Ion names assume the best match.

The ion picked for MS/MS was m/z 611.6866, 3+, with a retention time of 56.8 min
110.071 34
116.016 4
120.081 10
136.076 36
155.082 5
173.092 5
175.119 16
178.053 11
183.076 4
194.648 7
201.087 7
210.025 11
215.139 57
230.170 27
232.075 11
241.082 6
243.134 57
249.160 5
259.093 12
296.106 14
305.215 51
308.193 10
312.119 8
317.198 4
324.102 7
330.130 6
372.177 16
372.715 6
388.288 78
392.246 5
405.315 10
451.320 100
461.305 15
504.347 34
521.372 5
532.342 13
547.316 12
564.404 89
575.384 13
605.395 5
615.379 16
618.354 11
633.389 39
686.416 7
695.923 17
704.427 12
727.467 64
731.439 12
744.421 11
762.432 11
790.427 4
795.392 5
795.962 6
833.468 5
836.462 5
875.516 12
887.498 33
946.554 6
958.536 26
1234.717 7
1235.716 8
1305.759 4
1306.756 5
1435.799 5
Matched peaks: 136.076 [imm. Y], 173.092 [int EA-CO], 183.076 [int EA-H2O], 201.087 [int EA], 215.139 [a2], 232.075 [int AC[+57.0215]], 241.082 [int EE-H2O], 243.134 [b2], 259.093 [int EE], 296.106 [int C[+57.0215]Y-CO], 305.215 [intact tag], 312.119 [int EEA-H2O], 324.102 [int C[+57.0215]Y], 330.130 [int EEA], 372.177 [b3], 451.320 [y1], 504.347 [int AK[+304.2071]], 564.404 [y2], 575.384 [int AK[+304.2071]A], 615.379 [int EAK[+304.2071]-H2O], 633.389 [int EAK[+304.2071]], 695.923 [y6++], 704.427 [int EAK[+304.2071]A], 727.467 [y3], 731.439 [y7++], 762.432 [int EEAK[+304.2071]], 795.962 [y8++], 875.516 [b5], 887.498 [y4], 946.554 [b6], 958.536 [y5]
Best hit: LEEAK[+304.2071]AC[+57.0215]YLK[+304.2071], 99%
Formula: C70[13C]14H139N15[15N]4O23S; Precursor mass error: +0.9 ppm; Explained intensity: 68%; Bond coverage: 8 of 9; Species: Mus musculus; Precursor neutral mass: 1832.038 Da; Order taken from the database: L1-E2

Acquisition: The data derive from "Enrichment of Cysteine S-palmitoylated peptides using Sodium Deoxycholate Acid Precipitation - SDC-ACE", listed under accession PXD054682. The study covers Acyrthosiphon pisum and Mus musculus. Sample details: material: tissue membrane protein fraction (pooled TMT mix of six tissues); tmt channels: kidney, heart, brain, liver, brown adipose tissue, white adipose tissue (2 replicates each), tissue mixture; extract: SDC-ACE enriched de-palmitoylated peptides; method: TMTpro labelling, high pH RP fractionation, Orbitrap Exploris 480, HCD; fraction: high pH fraction 04. enzyme=trypsin. Fragmentation method: HCD.